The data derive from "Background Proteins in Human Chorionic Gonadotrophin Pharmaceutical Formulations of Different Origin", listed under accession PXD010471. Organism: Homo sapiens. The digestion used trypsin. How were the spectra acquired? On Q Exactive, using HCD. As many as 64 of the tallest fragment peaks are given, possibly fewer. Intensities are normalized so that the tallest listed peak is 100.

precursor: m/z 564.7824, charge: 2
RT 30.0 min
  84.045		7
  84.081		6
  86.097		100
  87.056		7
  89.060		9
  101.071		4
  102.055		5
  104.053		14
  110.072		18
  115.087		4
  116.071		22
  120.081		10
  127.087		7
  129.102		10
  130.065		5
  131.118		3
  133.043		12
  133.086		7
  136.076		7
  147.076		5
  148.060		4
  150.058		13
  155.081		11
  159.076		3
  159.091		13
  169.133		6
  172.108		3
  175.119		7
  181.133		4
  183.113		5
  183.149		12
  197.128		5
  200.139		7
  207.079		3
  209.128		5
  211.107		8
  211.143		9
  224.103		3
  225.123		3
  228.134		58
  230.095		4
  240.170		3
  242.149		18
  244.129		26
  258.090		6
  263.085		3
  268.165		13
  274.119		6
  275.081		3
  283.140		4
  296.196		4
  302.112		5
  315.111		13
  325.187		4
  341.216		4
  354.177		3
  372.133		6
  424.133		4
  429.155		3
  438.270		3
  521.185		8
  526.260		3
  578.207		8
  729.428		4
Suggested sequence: INIPIGPC(cam)GGM
Estimated confidence: confident, 99%
Not ruled out: none
Elemental formula: C48H81N13O14S2
Error: +3.1 ppm
Share of listed intensity explained: 48%
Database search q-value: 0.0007
Measured neutral mass: 1127.550 Da
Peptide ends: one end was not made by the enzyme
Residues the ladder does not order: I1-N2, C8-G9
Interpreted peaks: imm L/I = 86.10 | imm N = 87.06 | imm M = 104.05 | imm C(cam) = 133.04 | y1 = 150.06 | a2 = 200.14 | y2 = 207.08 | b2-NH3 = 211.11 | b2 = 228.13 | int PIG = 268.17 | int C(cam)GG = 275.08 | int GPC(cam) = 315.11 | int NIP = 325.19 | b3 = 341.22 | int GPC(cam)G = 372.13 | y4 = 424.13 | b4 = 438.27 | y5 = 521.19 | y6 = 578.21